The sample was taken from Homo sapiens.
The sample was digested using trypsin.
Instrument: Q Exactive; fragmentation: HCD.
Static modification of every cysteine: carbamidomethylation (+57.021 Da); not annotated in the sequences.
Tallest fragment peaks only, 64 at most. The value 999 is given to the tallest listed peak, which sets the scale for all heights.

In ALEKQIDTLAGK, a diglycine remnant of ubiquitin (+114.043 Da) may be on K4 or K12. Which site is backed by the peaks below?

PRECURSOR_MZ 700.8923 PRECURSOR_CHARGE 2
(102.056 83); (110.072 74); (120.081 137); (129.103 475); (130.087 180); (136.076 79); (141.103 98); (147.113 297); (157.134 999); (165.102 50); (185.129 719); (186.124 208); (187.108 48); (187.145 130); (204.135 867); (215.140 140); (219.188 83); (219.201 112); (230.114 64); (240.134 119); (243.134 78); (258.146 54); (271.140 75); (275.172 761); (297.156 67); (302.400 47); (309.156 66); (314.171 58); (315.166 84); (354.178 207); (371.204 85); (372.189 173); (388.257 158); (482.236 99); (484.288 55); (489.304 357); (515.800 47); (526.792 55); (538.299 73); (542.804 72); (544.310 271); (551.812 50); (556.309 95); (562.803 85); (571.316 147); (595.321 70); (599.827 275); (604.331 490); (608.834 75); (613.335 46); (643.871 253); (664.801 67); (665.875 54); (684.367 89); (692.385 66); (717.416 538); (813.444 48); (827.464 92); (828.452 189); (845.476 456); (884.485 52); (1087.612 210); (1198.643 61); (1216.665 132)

The modification resides on K4; written in full, ALEK(+114.04)QIDTLAGK. With the modification on K4 there is a fit to y2 at 204.135, y3 at 275.172 and y7 at 717.416; with it on K12 there is not.

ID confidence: secure, 99%
Ions assigned:
mz,ion
102.056,imm(E)
129.103,y1-18
130.087,y1-17
147.113,y1
157.134,a2
185.129,b2
186.124,y2-18
187.108,y2-17
187.145,internal TL-28
204.135,y2
215.140,internal TL
243.134,internal LE
258.146,y3-17
275.172,y3
314.171,b3
354.178,internal EK(+114.04)-18
371.204,internal K(+114.04)Q
372.189,internal EK(+114.04)
388.257,y4
484.288,internal K(+114.04)QI
489.304,y5
538.299,b4-18
544.310,y9^2+
556.309,b4
599.827,y10-18^2+
604.331,y6
608.834,y10^2+
613.335,internal LEK(+114.04)Q
684.367,b5
692.385,precursor-17^2+
717.416,y7
827.464,y8-18
828.452,y8-17
845.476,y8
1087.612,y9
1198.643,y10-18
1216.665,y10